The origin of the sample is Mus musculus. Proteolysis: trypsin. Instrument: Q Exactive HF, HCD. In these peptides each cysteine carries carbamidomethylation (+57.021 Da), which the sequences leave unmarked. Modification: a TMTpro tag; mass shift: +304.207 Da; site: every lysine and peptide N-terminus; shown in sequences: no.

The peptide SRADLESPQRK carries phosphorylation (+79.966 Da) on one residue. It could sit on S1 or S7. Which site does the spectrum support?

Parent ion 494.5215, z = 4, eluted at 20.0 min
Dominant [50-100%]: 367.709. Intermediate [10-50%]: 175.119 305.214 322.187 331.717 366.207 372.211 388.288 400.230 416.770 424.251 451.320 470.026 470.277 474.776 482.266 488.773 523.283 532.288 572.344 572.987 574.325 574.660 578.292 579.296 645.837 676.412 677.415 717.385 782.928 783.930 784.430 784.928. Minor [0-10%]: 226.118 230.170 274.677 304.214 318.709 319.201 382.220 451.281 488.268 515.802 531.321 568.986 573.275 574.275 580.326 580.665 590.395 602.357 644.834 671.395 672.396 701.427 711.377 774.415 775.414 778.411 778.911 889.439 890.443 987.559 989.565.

The position is S7, as in SRADLES(+79.97)PQRK. Localization to S7 is in line with b4++ at 367.709, b5++ at 424.251 and b6++ at 488.773; localization to S1 is not.

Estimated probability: 99%
Fragment ions:
- b2++, 274.677
- y2++, 304.214
- cleaved tag, 305.214
- b4++, 367.709
- internal PQR, 382.220
- y4++, 416.770
- b5++, 424.251
- y5-H3PO4++, 451.281
- y1, 451.320
- precursor-H3PO4++++, 470.026
- precursor-H3PO4++++ iso1, 470.277
- b6++, 488.773
- y6-H3PO4++, 515.802
- b7-H3PO4++, 523.283
- b2-NH3, 531.321
- y7-H3PO4++, 572.344
- y2-NH3, 590.395
- b3-NH3, 602.357
- b4-NH3, 717.385